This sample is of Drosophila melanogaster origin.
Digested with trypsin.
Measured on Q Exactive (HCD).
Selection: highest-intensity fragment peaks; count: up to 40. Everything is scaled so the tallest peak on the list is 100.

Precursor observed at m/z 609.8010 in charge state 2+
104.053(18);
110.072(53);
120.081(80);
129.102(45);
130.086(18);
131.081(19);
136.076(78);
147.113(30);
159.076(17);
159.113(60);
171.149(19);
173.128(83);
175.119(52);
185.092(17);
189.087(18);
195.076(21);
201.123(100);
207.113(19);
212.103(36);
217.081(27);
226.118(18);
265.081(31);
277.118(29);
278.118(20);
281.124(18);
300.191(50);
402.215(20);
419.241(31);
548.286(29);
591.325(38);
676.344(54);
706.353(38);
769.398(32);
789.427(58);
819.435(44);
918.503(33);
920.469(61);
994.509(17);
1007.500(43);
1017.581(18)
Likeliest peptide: NPSMLQELMR, very strong
Calculated monoisotopic mass: 1217.5897 Da
Error: -1.8 ppm
Bonds covered: 7 of 9
From protein: Ubiquilin-like protein (Ubqn, Q9VWD9)
Protein's organism: Drosophila melanogaster
Precursor neutral mass: 1217.587 Da
Residues the ladder does not order: N1-P2, L8-M9
Fragment annotation:
  104.053 Imm-M
  175.119 y1
  195.076 b2-NH3
  212.103 b2
  281.124 b3-H2O
  402.215 y3-NH3
  419.241 y3
  548.286 y4
  676.344 y5
  789.427 y6
  920.469 y7
  1007.500 y8